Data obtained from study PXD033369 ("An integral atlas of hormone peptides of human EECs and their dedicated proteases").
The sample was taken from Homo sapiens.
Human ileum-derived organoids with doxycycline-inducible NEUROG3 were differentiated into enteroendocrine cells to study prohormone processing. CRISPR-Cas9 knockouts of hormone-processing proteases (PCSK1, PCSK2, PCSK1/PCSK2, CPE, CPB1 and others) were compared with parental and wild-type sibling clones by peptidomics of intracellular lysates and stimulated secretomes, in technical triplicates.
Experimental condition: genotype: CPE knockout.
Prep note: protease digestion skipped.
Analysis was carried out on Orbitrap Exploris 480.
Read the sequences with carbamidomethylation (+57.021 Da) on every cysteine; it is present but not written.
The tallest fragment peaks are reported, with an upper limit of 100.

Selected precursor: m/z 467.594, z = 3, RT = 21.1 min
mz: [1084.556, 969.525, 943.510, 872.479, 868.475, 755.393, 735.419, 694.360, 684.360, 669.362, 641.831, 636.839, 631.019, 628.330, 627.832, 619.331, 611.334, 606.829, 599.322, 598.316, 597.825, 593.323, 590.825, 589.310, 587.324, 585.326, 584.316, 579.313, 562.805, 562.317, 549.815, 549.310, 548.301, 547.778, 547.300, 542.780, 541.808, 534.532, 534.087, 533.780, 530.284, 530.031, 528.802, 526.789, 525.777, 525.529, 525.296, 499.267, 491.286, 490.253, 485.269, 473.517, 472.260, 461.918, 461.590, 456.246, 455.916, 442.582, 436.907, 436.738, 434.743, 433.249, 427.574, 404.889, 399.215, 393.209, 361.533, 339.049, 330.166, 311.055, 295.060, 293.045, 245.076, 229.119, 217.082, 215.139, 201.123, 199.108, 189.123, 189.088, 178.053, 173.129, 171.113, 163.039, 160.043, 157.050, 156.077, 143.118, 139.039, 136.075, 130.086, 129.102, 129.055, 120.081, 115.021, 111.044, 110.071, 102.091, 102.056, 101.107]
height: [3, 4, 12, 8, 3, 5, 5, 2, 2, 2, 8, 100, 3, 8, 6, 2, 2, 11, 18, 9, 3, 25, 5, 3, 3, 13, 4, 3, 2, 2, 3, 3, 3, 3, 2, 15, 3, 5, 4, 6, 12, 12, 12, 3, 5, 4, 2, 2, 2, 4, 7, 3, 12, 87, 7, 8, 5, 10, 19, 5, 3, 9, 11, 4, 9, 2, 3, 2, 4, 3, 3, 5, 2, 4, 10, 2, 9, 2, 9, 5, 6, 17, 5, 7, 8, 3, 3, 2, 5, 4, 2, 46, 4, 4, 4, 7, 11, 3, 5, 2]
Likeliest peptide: KSEIAHRFKDLG
Chance of being right: 0.99
Chemical formula: C62H101N19O18; Calculated mass: 1399.7572 Da; Matched intensity: 51%; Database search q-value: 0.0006; Measured neutral mass: 1399.760 Da
Peak labels: 189.123 [y2], 579.313 [y5], 735.419 [y6], 872.479 [y7], 436.738 [y7(2+)], 943.510 [y8], 472.260 [y8(2+)], 528.802 [y9(2+)], 593.323 [y10(2+)], 636.839 [y11(2+)], 969.525 [b8], 485.269 [b8(2+)], 549.310 [b9(2+)], 606.829 [b10(2+)], 171.113 [y2-18], 584.316 [y10-18(2+)], 627.832 [y11-18(2+)], 628.330 [y11-17(2+)], 199.108 [b2-17], 597.825 [b10-18(2+)], 598.316 [b10-17(2+)], 101.107 [a1], 461.590 [precursor-18(3+)], 461.918 [precursor-17(3+)], 189.088 [internal SE-28], 201.123 [internal DL-28], 217.082 [internal SE], 229.119 [internal DL], 330.166 [internal SEI], 547.300 [internal RFKD], 102.056 [E immonium], 110.071 [H immonium], 120.081 [F immonium], 549.815 [b9(2+) iso1]